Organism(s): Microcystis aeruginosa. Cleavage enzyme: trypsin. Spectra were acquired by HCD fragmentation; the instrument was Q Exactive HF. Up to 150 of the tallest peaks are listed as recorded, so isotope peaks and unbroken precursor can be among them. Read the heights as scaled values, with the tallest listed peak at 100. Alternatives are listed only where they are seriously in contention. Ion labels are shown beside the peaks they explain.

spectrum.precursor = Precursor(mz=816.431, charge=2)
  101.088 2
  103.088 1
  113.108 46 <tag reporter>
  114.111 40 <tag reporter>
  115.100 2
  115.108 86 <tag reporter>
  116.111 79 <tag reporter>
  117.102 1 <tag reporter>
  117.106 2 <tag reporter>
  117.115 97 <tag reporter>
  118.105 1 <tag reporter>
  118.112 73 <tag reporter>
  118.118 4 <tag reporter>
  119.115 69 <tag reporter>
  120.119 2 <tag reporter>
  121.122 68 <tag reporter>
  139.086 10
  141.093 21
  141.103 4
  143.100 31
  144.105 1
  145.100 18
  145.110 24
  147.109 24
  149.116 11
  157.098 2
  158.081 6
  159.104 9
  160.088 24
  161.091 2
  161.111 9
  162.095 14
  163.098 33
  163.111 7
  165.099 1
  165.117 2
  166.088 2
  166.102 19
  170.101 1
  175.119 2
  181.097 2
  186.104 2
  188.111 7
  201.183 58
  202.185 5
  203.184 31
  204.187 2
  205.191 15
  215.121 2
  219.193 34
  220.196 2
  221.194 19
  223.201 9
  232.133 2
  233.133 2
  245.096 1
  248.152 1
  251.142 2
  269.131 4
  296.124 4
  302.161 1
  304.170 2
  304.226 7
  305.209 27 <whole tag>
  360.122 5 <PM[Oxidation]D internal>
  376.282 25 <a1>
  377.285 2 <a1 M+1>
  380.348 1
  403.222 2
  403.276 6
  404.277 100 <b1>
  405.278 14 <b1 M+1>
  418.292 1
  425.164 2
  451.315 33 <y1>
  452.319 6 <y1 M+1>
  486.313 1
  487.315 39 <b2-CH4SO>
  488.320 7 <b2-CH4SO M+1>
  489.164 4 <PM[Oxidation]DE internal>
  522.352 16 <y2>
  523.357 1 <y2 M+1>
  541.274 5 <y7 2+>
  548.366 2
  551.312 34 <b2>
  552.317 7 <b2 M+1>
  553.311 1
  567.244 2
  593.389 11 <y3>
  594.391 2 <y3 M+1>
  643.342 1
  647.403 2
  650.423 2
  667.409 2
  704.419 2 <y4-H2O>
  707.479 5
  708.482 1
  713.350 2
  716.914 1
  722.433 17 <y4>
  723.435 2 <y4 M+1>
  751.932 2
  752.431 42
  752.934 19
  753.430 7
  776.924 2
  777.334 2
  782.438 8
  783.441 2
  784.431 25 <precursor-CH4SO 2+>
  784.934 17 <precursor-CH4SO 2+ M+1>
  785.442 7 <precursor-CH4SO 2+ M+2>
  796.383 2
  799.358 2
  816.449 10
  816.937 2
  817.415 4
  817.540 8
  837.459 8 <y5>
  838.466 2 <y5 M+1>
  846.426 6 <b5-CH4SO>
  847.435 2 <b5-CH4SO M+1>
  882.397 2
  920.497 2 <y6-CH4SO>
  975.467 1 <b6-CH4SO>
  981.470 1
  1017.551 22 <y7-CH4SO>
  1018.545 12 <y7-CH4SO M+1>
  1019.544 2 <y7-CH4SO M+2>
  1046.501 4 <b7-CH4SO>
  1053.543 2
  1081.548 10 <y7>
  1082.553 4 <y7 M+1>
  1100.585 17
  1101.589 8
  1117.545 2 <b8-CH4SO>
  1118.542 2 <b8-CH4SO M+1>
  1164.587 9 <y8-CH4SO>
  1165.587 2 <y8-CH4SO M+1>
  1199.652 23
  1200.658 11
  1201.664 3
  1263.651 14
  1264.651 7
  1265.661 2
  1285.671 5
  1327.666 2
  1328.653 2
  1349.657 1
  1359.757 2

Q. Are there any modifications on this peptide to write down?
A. Yes. The peptide carries the following: an iTRAQ 8-plex tag on the N-terminus, oxidation on M2, oxidation on M4 and an iTRAQ 8-plex tag on K9.

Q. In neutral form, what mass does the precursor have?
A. 1630.847 Da, where the mass equals 2 times (m/z − 1.00728).

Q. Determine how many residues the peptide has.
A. It has 9 residues.

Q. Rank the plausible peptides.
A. [iTRAQ8plex]-VM[Oxidation]PM[Oxidation]DEAAK[iTRAQ8plex] (confident)